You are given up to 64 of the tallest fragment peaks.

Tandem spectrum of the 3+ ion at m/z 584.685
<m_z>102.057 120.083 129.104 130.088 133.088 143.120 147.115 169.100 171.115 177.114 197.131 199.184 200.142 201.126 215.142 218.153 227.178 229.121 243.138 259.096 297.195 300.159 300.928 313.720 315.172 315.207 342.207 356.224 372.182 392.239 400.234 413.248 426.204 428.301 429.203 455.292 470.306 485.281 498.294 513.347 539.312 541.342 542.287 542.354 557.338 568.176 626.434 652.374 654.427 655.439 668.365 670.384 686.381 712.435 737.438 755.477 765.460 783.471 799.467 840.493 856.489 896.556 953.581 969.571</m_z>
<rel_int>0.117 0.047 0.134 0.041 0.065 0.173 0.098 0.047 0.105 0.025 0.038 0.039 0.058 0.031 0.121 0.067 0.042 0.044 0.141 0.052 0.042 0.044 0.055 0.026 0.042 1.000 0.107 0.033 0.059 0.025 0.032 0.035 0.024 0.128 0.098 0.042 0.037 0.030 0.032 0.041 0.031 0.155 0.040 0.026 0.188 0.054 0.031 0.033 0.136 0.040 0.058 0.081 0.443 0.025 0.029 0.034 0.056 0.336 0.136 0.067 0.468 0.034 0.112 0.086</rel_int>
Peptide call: AKDLLLEIGLEEIPAK
Match confidence: 99%
Chemical formula: C80H138N18O25 | Matched intensity: 85% | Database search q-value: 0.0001 | Species: Carnobacterium maltaromaticum | Measured neutral mass: 1751.033 Da | Residues whose order the peaks leave open: A1-K2, E12-I13
Assigned peaks:
- y1 +K, 147.115
- y2 +A, 218.153
- y3 +P, 315.207
- y5 +EI, 557.338
- y6 +E, 686.381
- y7 +L, 799.467
- y7²⁺, 400.234
- y8 +G, 856.489
- y9 +I, 969.571
- b2 +AK, 200.142
- b3 +D, 315.172
- b5 +LL, 541.342
- b6 +L, 654.427
- b7 +E, 783.471
- b7²⁺, 392.239
- b8 +I, 896.556
- b9 +G, 953.581
- y1-H2O, 129.104
- y1-NH3, 130.088
- y2-NH3, 201.126
- y3-H2O, 297.195
- y6-H2O, 668.365
- b7-H2O, 765.460
- a5, 513.347
- a6, 626.434
- a7, 755.477
- int. IG-CO, 143.120
- int. PA, 169.100
- int. IG, 171.115
- int. LL-CO, 199.184
- int. LE-CO, 215.142
- int. LL, 227.178
- int. DL, 229.121
- int. LE, 243.138
- int. EE, 259.096
- int. EIG, 300.159
- int. DLL, 342.207
- int. LLE, 356.224
- int. LEE, 372.182
- int. LEIG, 413.248
- int. GLEE, 429.203
- int. DLLL, 455.292
- int. KDLL, 470.306
- Imm-E, 102.057

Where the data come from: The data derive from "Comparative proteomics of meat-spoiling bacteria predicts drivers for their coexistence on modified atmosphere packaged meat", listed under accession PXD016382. Sample conditions: material: bacterial cells; medium: meat simulation medium; time: exponential growth phase. The protease used was trypsin. The instrument was Q Exactive HF-X, and the fragmentation method was HCD.